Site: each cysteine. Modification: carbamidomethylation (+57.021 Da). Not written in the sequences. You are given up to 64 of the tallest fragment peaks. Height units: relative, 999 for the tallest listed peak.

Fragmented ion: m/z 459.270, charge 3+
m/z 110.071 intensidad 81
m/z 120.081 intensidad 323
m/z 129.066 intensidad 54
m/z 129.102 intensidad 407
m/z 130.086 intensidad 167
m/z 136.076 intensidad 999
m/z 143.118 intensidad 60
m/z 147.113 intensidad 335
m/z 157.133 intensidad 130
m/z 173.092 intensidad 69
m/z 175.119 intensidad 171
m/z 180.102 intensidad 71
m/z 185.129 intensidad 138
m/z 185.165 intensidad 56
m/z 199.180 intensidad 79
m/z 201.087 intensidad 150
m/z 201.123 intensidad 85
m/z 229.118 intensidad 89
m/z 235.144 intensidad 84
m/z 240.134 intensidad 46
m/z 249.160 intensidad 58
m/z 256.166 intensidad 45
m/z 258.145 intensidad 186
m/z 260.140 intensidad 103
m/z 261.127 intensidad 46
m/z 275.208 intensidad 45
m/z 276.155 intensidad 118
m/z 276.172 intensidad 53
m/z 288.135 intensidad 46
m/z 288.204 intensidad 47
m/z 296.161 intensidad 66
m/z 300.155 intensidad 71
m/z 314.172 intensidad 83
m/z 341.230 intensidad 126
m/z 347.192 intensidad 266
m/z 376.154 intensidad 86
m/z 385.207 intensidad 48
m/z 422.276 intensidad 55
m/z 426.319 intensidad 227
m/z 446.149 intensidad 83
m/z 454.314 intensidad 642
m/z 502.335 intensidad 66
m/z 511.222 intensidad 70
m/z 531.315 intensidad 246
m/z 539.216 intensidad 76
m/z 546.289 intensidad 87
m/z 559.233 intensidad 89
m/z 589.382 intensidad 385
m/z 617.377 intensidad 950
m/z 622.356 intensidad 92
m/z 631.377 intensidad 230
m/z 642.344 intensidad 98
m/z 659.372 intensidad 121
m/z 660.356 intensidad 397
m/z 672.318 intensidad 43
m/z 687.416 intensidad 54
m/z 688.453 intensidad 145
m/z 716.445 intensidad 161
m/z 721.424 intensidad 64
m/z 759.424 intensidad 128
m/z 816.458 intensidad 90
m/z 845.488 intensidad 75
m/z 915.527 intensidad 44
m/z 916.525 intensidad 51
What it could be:
1) RLALYVEALAEK | very high
Modified residues: none; Chemical formula: C63H106N16O18; Monoisotopic mass: 1374.7871 Da; Backbone bonds with an ion: 9 of 11; Protein's organism: Dehalobacter restrictus; Precursor neutral mass: 1374.788 Da
Fragment ions: 147.113 y1, 276.155 y2, 347.192 y3, 531.315 y5, 660.356 y6, 759.424 y7, 341.230 b3, 454.314 b4, 617.377 b5, 716.445 b6, 845.488 b7, 916.525 b8, 129.102 y1-H2O, 130.086 y1-NH3, 258.145 y2-H2O, 642.344 y6-H2O, 426.319 a4, 589.382 a5, 688.453 a6, 157.133 internal LA-CO, 173.092 internal EA-CO, 185.129 internal LA, 201.087 internal EA, 201.123 internal VE-CO, 229.118 internal VE, 256.166 internal ALA, 296.161 internal EAL-H2O, 300.155 internal VEA, 314.172 internal EAL, 385.207 internal EALA, 136.076 Imm-Y

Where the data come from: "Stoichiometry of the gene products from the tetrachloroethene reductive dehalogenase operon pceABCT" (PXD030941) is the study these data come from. The analysed material came from Dehalobacter restrictus. Cell-free extracts and soluble and membrane fractions from cultures grown on H2 with tetrachloroethene were analysed by discovery shotgun proteomics. These runs guided peptide selection for a targeted, heavy-peptide quantification. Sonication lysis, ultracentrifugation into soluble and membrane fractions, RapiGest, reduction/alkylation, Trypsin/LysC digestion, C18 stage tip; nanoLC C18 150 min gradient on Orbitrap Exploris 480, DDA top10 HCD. Proteolysis: trypsin. Which instrument and fragmentation? Orbitrap Exploris 480 and HCD.